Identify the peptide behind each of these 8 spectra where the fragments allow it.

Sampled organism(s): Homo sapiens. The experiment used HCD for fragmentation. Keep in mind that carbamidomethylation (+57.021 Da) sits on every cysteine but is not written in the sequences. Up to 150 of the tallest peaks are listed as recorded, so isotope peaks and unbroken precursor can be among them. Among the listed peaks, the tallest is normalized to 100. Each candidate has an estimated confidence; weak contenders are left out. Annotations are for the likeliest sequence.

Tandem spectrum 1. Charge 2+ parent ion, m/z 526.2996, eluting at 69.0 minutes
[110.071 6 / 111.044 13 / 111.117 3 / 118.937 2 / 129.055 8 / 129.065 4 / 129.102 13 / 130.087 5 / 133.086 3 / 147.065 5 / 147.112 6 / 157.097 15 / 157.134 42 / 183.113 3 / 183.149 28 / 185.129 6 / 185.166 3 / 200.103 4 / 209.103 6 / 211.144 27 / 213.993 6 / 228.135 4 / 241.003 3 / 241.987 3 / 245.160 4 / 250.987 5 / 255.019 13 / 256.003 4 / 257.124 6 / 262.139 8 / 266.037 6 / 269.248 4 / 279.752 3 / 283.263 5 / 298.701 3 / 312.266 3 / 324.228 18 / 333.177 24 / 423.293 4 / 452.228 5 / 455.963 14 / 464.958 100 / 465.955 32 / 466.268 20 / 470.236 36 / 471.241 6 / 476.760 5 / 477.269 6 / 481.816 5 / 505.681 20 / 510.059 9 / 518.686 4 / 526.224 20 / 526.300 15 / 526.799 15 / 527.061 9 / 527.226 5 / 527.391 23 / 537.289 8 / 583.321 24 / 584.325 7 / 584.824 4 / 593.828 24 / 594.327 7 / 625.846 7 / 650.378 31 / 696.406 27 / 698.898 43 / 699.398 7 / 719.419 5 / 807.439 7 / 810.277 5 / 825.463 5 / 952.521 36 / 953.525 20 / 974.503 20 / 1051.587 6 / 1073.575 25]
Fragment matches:
y1: 147.112
y2: 262.139
y3: 333.177
y4: 470.236
y5: 583.321
y6: 696.406
y9: 952.521
y9++: 476.760
b2: 157.097
b3: 228.135
b7: 719.419
y1-NH3: 130.087
y4-H2O: 452.228
y7-NH3: 807.439
a2: 129.102
precursor++: 526.300
precursor: 1051.587
GAQ internal: 257.124
Imm-H: 110.071
y4 isotope: 471.241
precursor++ isotope: 526.799
y5 isotope: 584.325
y9 isotope: 953.525
Possible peptides:
1) VGAQLIHADK (almost certain)
Modifications: none
Explained intensity: 30%

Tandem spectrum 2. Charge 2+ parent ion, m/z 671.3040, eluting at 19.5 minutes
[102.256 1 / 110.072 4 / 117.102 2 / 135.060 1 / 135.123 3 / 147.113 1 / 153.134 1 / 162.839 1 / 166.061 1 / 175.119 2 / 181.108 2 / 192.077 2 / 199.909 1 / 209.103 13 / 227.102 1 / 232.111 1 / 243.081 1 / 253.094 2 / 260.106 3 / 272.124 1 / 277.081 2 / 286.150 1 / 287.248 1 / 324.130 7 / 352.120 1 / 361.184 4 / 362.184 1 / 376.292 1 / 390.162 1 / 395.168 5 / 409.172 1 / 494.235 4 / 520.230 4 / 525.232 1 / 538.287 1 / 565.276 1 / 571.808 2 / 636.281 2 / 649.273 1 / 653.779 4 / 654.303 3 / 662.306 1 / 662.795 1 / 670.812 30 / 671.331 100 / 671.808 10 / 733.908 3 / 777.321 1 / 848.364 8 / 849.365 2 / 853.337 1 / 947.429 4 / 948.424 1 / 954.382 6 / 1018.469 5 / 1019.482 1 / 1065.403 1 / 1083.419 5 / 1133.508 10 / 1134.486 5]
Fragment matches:
y1: 175.119
y4: 520.230
y5: 649.273
y6: 777.321
y7: 848.364
y8: 947.429
y9: 1018.469
y10: 1133.508
b2: 209.103
b3: 324.130
b4: 395.168
b5: 494.235
b6: 565.276
a2: 181.108
precursor-H2O++: 662.306
precursor-NH3++: 662.795
HD internal: 253.094
Imm-H: 110.072
y7 isotope: 849.365
Possible peptides:
1) AHDAVAQEGQCR (almost certain)
Modifications: only the fixed ones
Explained intensity: 26%

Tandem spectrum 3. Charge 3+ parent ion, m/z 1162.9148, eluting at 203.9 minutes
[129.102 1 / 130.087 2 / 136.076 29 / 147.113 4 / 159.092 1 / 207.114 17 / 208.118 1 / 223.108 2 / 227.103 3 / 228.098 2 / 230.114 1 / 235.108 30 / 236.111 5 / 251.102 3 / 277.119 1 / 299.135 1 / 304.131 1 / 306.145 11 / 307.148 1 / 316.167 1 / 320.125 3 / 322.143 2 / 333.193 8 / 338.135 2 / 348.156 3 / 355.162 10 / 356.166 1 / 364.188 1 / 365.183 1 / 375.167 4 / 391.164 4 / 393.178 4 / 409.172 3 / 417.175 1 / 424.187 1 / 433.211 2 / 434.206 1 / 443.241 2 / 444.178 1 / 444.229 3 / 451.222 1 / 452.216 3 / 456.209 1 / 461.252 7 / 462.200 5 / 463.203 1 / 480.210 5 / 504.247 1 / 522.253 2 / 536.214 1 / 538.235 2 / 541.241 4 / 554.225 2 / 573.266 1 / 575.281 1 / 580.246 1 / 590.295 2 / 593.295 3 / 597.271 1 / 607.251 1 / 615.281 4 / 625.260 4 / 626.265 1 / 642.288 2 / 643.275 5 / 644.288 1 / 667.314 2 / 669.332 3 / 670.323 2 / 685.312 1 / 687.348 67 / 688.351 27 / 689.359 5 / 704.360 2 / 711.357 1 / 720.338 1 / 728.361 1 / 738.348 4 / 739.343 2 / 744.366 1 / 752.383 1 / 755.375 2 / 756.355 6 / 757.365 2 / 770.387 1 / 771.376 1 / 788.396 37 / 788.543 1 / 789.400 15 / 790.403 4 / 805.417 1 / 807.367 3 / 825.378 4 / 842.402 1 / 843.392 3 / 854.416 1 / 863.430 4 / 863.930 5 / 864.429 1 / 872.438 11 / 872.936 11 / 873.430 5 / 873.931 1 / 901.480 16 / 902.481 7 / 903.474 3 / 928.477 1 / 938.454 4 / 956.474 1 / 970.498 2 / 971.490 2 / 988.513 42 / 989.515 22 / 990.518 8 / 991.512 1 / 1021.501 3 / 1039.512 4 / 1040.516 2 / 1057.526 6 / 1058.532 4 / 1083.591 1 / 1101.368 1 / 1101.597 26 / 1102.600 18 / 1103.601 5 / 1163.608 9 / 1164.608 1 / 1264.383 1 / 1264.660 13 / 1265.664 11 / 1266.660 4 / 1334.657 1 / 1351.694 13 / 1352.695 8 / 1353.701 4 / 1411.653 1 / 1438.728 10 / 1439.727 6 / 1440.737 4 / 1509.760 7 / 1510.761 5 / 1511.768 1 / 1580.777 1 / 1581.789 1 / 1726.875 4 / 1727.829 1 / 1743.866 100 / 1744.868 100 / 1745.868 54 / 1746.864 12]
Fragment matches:
y1: 147.113
y2: 333.193
y3: 461.252
y4: 590.295
y5: 687.348
y6: 788.396
y7: 901.480
y8: 988.513
y9: 1101.597
y10: 1264.660
y11: 1351.694
y12: 1438.728
y13: 1509.760
y1-H2O: 129.102
y1-NH3: 130.087
y2-NH3: 316.167
y3-H2O: 443.241
y3-NH3: 444.229
y4-NH3: 573.266
y5-H2O: 669.332
y5-NH3: 670.323
y6-H2O: 770.387
y6-NH3: 771.376
y8-H2O: 970.498
y8-NH3: 971.490
y9-H2O: 1083.591
y11-NH3: 1334.657
y12-NH3++: 711.357
b17-NH3: 1726.875
b17-NH3++: 863.930
YA-CO internal: 207.114
SY-CO internal: 223.108
PE internal: 227.103
AAS internal: 230.114
YA internal: 235.108
SY internal: 251.102
YAA internal: 306.145
SSY-H2O internal: 320.125
SSY internal: 338.135
PEQ internal: 355.162
SYL internal: 364.188
YAAS internal: 393.178
ASSY internal: 409.172
SSYL internal: 451.222
TPEQ internal: 456.209
PEQW internal: 541.241
Imm-Y: 136.076
Imm-W: 159.092
YA-CO internal isotope: 208.118
YA internal isotope: 236.111
YAA internal isotope: 307.148
PEQ internal isotope: 356.166
y5 isotope: 688.351
y5 2nd isotope: 689.359
y6 isotope: 789.400
y6 2nd isotope: 790.403
b17-NH3++ isotope: 864.429
y7 isotope: 902.481
y8 isotope: 989.515
y8 2nd isotope: 990.518
y9 isotope: 1102.600
y9 2nd isotope: 1103.601
y10 isotope: 1265.664
y10 2nd isotope: 1266.660
y11 isotope: 1352.695
y11 2nd isotope: 1353.701
y12 isotope: 1439.727
y12 2nd isotope: 1440.737
y13 isotope: 1510.761
y13 2nd isotope: 1511.768
Possible peptides:
1) AKAGVETTTPSKQSN(deam)NKYAASSYLSLTPEQWK (less likely)
2) AKAGVETTTPSKQ(deam)SNNKYAASSYLSLTPEQWK (less likely)
3) AKAGVETTTPSKQSNNKYAASSYLSLTPEQWK picked at isotope +1 (less likely)
4) AKAGVETTTPSKQSNN(deam)KYAASSYLSLTPEQWK (less likely)

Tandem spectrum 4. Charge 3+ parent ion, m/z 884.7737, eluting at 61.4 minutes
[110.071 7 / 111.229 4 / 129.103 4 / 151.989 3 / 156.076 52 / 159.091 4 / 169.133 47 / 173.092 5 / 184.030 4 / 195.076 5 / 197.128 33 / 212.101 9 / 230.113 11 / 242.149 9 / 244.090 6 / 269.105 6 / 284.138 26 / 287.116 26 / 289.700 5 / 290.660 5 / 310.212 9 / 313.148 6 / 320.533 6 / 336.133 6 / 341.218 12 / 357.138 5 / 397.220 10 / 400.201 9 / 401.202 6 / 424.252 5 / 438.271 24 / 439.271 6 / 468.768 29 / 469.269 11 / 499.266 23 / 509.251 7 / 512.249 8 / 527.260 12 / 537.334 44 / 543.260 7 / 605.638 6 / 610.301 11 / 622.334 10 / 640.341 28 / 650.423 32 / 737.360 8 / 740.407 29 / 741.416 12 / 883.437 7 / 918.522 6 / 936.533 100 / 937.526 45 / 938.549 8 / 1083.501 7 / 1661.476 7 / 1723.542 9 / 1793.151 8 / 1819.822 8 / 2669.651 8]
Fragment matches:
y1: 156.076
y2: 287.116
y3: 400.201
y4: 499.266
y6: 740.407
y8: 936.533
y8++: 468.768
b5: 527.260
b6: 640.341
y2-H2O: 269.105
y5-NH3: 610.301
b5-H2O: 509.251
b6-H2O: 622.334
b7-H2O: 737.360
a2: 129.103
VP-CO internal: 169.133
TA internal: 173.092
VP internal: 197.128
TQ-H2O internal: 212.101
TQ internal: 230.113
LQ internal: 242.149
DQ internal: 244.090
PW internal: 284.138
PVL internal: 310.212
VLQ internal: 341.218
PWI internal: 397.220
PVLQ internal: 438.271
PWID internal: 512.249
PVLQV internal: 537.334
PVLQVI internal: 650.423
Imm-H: 110.071
Imm-W: 159.091
PVLQ internal isotope: 439.271
y8++ isotope: 469.269
y6 isotope: 741.416
Possible peptides:
1) VGSPWIDQMTQTASDVPVLQVIMH (highly likely)
Modifications: none
Explained intensity: 79%

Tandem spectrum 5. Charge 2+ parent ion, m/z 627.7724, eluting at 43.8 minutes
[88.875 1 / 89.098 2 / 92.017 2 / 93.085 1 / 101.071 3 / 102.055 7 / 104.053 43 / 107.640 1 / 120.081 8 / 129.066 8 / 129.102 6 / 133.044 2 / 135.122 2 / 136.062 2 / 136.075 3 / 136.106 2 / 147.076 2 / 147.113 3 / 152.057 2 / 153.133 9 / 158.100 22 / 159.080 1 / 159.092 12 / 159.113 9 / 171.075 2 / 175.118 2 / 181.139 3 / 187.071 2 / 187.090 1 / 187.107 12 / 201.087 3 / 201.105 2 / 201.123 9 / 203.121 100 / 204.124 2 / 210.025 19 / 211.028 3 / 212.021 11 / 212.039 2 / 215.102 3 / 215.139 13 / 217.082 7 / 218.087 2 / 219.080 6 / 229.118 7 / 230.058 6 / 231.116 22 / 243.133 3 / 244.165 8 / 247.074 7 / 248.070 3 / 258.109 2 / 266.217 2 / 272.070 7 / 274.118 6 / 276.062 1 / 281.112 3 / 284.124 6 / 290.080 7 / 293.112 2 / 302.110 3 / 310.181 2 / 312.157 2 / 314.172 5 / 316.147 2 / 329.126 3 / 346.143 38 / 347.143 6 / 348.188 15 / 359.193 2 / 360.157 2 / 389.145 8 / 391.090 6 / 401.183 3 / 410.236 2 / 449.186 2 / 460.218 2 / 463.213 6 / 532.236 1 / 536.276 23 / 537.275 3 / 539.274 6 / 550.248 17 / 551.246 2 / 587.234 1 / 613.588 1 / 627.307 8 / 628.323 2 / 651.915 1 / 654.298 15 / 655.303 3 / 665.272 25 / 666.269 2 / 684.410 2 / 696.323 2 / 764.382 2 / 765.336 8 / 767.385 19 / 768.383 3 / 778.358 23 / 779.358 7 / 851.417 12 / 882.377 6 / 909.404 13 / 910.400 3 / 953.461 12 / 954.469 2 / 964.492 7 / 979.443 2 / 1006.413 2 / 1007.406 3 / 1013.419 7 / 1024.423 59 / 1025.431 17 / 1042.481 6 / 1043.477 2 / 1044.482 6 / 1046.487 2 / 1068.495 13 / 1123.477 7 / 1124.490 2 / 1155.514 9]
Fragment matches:
y1: 147.113
y4: 348.188
y5: 463.213
y6: 550.248
y7: 665.272
y8: 778.358
y9: 909.404
y10: 1024.423
b2: 231.116
b3: 346.143
y1-H2O: 129.102
y2-NH3: 187.107
y6-H2O: 532.236
y10-H2O: 1006.413
y10-NH3: 1007.406
a2: 203.121
LD-CO internal: 201.123
VD internal: 215.102
DM-CO internal: 219.080
LD internal: 229.118
DM internal: 247.074
DML internal: 360.157
Imm-M: 104.053
a2 isotope: 204.124
b3 isotope: 347.143
y8 isotope: 779.358
y9 isotope: 910.400
y10 isotope: 1025.431
Possible peptides:
1) MVDMLDSDGSGK (almost certain)
Modifications: none
Explained intensity: 49%

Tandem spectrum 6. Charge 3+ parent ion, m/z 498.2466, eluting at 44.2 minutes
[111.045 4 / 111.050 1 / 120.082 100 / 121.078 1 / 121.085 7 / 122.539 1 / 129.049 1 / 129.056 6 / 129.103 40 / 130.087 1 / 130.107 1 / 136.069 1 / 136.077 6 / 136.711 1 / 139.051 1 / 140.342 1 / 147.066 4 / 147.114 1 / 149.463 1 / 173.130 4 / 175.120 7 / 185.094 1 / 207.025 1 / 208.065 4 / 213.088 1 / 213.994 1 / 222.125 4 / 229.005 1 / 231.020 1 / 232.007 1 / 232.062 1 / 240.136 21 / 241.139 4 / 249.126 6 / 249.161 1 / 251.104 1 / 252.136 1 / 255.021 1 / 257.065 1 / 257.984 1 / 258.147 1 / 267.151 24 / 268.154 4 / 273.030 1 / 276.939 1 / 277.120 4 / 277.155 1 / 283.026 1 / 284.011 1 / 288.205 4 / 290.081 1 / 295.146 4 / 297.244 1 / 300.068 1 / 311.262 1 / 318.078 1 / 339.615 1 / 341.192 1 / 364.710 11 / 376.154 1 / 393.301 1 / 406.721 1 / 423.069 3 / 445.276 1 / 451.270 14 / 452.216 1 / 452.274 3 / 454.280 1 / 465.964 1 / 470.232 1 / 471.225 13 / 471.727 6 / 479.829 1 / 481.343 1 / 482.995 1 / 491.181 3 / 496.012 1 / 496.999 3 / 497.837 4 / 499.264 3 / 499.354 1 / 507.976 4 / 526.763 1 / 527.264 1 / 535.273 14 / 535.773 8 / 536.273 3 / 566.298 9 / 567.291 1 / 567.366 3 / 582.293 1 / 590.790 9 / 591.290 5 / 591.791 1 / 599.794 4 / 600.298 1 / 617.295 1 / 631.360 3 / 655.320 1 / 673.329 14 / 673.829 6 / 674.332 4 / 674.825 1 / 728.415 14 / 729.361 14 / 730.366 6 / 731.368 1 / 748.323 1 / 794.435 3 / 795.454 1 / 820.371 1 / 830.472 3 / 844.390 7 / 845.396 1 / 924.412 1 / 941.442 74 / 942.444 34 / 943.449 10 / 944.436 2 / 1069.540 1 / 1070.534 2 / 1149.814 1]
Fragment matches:
y1: 175.120
y2: 288.205
y3: 451.270
y4: 566.298
y5: 729.361
y6: 844.390
y7: 941.442
y7++: 471.225
y8: 1069.540
y8++: 535.273
y9++: 599.794
y10++: 673.329
b2: 295.146
y7-NH3: 924.412
y8-NH3++: 526.763
y9-H2O++: 590.790
a2: 267.151
PD-CO internal: 185.094
PD internal: 213.088
EK-H2O internal: 240.136
FE-CO internal: 249.126
YL-CO internal: 249.161
EK internal: 258.147
FE internal: 277.120
YL internal: 277.155
PDY internal: 376.154
PDYD internal: 491.181
Imm-F: 120.082
Imm-Y: 136.077
Imm-F isotope: 121.085
EK-H2O internal isotope: 241.139
a2 isotope: 268.154
y3 isotope: 452.274
y7++ isotope: 471.727
y8-NH3++ isotope: 527.264
y8++ isotope: 535.773
y8++ 2nd isotope: 536.273
y9-H2O++ isotope: 591.290
y9-H2O++ 2nd isotope: 591.791
y9++ isotope: 600.298
y10++ isotope: 673.829
y10++ 2nd isotope: 674.332
y5 isotope: 730.366
y5 2nd isotope: 731.368
y6 isotope: 845.396
y7 isotope: 942.444
y7 2nd isotope: 943.449
Possible peptides:
1) FFEKPDYDYLR (almost certain)
Modifications: none
Explained intensity: 74%

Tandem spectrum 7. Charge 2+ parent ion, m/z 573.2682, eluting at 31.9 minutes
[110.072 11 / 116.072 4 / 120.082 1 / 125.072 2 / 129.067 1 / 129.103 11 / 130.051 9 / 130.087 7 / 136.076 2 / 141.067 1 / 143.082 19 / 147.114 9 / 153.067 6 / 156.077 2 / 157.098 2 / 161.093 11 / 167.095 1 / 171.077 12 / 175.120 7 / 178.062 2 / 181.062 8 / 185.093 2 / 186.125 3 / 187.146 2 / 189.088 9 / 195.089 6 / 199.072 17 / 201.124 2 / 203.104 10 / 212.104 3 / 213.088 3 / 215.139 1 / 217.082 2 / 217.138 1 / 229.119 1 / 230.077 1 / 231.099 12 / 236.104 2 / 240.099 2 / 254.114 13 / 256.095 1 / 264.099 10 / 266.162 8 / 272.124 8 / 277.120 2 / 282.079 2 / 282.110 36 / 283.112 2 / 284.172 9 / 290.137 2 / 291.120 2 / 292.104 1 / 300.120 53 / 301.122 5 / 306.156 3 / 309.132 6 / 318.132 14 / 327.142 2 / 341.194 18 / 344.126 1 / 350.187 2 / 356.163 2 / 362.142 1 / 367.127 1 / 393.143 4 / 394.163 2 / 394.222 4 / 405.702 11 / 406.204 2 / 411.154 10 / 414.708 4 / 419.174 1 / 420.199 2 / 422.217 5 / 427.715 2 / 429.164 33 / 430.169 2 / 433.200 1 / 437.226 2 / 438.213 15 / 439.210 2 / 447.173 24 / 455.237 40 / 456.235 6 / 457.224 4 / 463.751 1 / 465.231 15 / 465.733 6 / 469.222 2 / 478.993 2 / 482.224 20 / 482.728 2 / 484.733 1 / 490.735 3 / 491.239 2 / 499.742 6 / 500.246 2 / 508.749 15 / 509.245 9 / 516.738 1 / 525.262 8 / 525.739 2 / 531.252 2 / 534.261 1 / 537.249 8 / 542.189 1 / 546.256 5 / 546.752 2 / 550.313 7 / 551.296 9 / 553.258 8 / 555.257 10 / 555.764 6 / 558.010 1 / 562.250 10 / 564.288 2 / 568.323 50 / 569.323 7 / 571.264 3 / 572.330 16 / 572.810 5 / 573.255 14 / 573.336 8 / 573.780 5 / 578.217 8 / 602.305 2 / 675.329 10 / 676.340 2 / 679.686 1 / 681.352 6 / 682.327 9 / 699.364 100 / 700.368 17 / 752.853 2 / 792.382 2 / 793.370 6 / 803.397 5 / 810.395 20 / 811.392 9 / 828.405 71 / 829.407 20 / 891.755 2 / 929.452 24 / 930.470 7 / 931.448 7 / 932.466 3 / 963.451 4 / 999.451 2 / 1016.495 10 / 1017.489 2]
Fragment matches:
y1: 147.114
y2: 284.172
y3: 341.194
y4: 455.237
y5: 568.323
y6: 699.364
y6++: 350.187
y7: 828.405
y7++: 414.708
y8: 929.452
y8++: 465.231
y9: 1016.495
y9++: 508.749
b1: 130.051
b2: 217.082
b3: 318.132
b4: 447.173
b5: 578.217
y1-H2O: 129.103
y1-NH3: 130.087
y2-H2O: 266.162
y4-H2O: 437.226
y4-NH3: 438.213
y5-NH3: 551.296
y7-H2O: 810.395
y7-H2O++: 405.702
y9-NH3: 999.451
y9-H2O++: 499.742
b2-H2O: 199.072
b3-H2O: 300.120
b4-H2O: 429.164
a2: 189.088
a3: 290.137
GH-CO internal: 167.095
GH internal: 195.089
TE-CO internal: 203.104
TE-H2O internal: 213.088
TE internal: 231.099
NGH internal: 309.132
TEM internal: 362.142
INGH internal: 422.217
Imm-H: 110.072
b3-H2O isotope: 301.122
y7-H2O++ isotope: 406.204
b4-H2O isotope: 430.169
y8++ isotope: 465.733
y9-H2O++ isotope: 500.246
y5 isotope: 569.323
y6 isotope: 700.368
y7-H2O isotope: 811.392
y7 isotope: 829.407
Possible peptides:
1) (ac)-SSTEMINGHK (almost certain)
Modifications: acetylation on the N-terminus
Explained intensity: 62%

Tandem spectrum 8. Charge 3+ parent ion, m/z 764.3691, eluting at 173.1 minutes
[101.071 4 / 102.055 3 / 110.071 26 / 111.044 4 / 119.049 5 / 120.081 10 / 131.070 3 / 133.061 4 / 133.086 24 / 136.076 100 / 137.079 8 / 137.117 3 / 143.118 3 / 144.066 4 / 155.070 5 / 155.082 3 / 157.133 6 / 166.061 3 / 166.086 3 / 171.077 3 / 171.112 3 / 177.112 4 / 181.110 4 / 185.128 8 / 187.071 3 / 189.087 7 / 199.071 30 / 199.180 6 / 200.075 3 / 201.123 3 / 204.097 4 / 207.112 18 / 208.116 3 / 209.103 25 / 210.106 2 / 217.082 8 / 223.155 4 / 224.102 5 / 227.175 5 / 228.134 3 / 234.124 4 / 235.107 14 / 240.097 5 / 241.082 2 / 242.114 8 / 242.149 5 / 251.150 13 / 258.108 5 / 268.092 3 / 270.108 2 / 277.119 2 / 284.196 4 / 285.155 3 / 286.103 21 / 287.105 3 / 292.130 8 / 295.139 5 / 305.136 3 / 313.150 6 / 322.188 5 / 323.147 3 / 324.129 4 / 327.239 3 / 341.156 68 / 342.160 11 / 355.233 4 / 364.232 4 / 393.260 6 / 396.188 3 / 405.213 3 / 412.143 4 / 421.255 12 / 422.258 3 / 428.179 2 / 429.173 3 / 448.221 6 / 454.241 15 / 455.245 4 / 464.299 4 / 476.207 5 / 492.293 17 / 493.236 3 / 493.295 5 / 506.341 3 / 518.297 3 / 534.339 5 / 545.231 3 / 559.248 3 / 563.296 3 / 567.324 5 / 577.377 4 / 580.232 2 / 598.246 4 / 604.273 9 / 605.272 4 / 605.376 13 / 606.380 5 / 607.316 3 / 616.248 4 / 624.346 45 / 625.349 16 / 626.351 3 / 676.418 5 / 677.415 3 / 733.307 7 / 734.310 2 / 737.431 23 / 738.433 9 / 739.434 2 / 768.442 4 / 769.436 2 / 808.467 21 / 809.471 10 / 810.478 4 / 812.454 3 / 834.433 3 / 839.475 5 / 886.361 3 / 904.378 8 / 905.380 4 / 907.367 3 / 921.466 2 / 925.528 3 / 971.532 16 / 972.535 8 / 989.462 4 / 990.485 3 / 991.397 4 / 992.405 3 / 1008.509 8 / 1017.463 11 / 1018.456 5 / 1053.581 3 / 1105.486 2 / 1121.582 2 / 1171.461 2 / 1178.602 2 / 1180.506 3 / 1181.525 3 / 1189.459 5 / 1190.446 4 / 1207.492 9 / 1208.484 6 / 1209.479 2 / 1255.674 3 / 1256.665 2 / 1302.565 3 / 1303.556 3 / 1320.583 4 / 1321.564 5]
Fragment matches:
y1: 133.061
y2: 204.097
y3: 341.156
y4: 454.241
y5: 567.324
y6: 624.346
y7: 737.431
y8: 808.467
y9: 971.532
y13: 1255.674
b2: 217.082
b13: 1207.492
b14: 1320.583
y2-NH3: 187.071
y3-H2O: 323.147
y3-NH3: 324.129
y6-NH3: 607.316
b2-H2O: 199.071
b3-H2O: 286.103
b7-H2O: 598.246
b14-H2O: 1302.565
a2: 189.087
GL-CO internal: 143.118
PG internal: 155.082
AL-CO internal: 157.133
GL internal: 171.112
HA-CO internal: 181.110
AL internal: 185.128
LI-CO internal: 199.180
AY-CO internal: 207.112
HA internal: 209.103
IH-CO internal: 223.155
SPG-H2O internal: 224.102
LI internal: 227.175
GGL internal: 228.134
AY internal: 235.107
QE-H2O internal: 240.097
SPG internal: 242.114
ALG internal: 242.149
IH internal: 251.150
QE internal: 258.108
LGL internal: 284.196
GGGL internal: 285.155
YQ internal: 292.130
PGSA internal: 313.150
IHA internal: 322.188
ALGL internal: 355.233
LIH internal: 364.232
GLYA internal: 405.213
GLIH internal: 421.255
PGSAYQ internal: 604.273
Imm-Q: 101.071
Imm-E: 102.055
Imm-H: 110.071
Imm-Y: 136.076
Imm-Y isotope: 137.079
b2-H2O isotope: 200.075
AY-CO internal isotope: 208.116
HA internal isotope: 210.106
b3-H2O isotope: 287.105
y3 isotope: 342.160
GLIH internal isotope: 422.258
y4 isotope: 455.245
PGSAYQ internal isotope: 605.272
y6 isotope: 625.349
y6 2nd isotope: 626.351
y7 isotope: 738.433
y7 2nd isotope: 739.434
y8 isotope: 809.471
y8 2nd isotope: 810.478
y9 isotope: 972.535
Possible peptides:
1) DTSPGSAYQEGGGLYALGLIHAN (almost certain)
Modifications: none
Explained intensity: 68%